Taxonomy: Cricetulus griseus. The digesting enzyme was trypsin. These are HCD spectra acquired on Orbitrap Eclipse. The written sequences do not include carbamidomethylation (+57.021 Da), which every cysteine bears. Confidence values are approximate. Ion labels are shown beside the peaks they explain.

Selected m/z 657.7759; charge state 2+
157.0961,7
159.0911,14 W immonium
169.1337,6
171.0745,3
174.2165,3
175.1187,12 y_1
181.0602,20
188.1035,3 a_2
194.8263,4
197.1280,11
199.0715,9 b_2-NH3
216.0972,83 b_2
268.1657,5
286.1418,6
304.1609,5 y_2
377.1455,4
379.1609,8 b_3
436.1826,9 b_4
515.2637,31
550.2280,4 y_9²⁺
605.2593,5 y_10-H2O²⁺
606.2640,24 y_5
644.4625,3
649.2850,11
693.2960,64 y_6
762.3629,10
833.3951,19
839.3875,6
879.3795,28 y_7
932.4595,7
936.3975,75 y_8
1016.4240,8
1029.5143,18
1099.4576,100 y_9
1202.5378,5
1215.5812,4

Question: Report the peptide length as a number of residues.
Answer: A total of 11 residues.

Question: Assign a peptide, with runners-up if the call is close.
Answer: SQYGWSGNMER, 99%